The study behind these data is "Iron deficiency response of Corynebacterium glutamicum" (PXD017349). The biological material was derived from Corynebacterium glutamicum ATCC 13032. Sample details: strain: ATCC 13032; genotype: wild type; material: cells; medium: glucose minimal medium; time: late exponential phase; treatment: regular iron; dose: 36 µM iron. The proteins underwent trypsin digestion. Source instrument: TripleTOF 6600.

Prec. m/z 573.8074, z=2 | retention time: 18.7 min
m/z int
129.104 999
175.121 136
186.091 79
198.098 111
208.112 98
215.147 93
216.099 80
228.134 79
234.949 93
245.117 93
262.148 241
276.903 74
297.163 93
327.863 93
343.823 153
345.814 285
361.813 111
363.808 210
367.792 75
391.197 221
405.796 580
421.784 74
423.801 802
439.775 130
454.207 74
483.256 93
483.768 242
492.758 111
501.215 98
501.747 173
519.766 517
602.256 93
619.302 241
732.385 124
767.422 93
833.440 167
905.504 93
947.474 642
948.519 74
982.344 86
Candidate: AKNTLLDESR
Confidence in the match: secure, 99%
Close rivals: nothing close
Mods: none; Elemental formula: C47H83N15O18; Precursor mass error: -3.3 ppm; Bonds covered: 7 of 9; From protein: Molecular chaperone (Cgl2378, Q8NN35); Position in protein: 240-249; Protein's organism: Corynebacterium glutamicum; Residues whose order the peaks leave open: A1-K2, L6-D7
Peak identities:
175.121,y1
262.148,y2
391.197,y3
619.302,y5
732.385,y6
833.440,y7
947.474,y8